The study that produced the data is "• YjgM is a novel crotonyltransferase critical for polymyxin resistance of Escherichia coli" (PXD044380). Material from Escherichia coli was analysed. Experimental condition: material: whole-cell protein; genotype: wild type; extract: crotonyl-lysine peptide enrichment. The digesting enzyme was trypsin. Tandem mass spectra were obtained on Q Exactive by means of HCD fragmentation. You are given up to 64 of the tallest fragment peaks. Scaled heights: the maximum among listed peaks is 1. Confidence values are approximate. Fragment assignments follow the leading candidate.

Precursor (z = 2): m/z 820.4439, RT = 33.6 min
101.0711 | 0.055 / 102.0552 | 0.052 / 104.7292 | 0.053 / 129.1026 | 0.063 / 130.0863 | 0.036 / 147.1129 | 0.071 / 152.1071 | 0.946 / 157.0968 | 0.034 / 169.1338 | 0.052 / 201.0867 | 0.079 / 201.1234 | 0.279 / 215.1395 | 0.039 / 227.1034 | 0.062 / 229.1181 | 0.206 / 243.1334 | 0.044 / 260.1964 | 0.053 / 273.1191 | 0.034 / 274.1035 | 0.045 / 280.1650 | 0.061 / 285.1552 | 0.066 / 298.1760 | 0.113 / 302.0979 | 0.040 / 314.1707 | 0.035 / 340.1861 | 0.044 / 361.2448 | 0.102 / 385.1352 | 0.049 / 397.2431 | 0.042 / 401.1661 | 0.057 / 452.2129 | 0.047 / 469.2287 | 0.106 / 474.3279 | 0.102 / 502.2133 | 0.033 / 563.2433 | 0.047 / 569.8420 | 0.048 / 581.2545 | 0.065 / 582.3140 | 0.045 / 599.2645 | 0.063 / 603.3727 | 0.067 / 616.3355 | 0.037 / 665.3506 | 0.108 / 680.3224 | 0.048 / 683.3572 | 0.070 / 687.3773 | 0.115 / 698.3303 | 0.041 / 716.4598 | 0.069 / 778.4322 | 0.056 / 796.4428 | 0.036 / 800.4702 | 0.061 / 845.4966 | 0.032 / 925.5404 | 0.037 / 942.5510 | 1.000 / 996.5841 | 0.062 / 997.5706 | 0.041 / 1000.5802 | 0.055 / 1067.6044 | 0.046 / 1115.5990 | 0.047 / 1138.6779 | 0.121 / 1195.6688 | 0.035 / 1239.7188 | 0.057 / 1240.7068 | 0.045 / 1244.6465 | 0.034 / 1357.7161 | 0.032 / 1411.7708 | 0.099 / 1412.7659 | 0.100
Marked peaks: E immonium = 102.0552, y1-H2O = 129.1026, y1-NH3 = 130.0863, y1 = 147.1129, a2 = 201.1234, internal LT = 215.1395, internal PE = 227.1034, b2 = 229.1181, internal EL = 243.1334, y2 = 260.1964, internal GDT = 274.1035, internal TK[+68.0262]-H2O = 280.1650, internal TK[+68.0262] = 298.1760, internal EGD = 302.0979, internal PEL = 340.1861, y3 = 361.2448, b4 = 401.1661, internal PELE = 469.2287, y4 = 474.3279, b5 = 502.2133, y9 2+ = 569.8420, internal PELEL = 582.3140, y5 = 603.3727, b6-H2O = 680.3224, internal PELELT = 683.3572, b6 = 698.3303, y6 = 716.4598, y7 = 845.4966, y8 = 942.5510, y9 = 1138.6779, y10 = 1239.7188, y12 = 1411.7708, y12 iso1 = 1412.7659
Hits:
- VEGDTK[+68.0262]PELELTLK	99%
Modifications: crotonylation on K6 | Calculated monoisotopic mass: 1638.8716 Da | Precursor mass error: +1.0 ppm | Intensity explained: 58% | Protein match: Small ribosomal subunit protein uS8 (rpsH, P0A7W9) | Location: 51-64 | Precursor neutral mass: 1638.873 Da | Order not shown by the fragments: V1-E2, G3-D4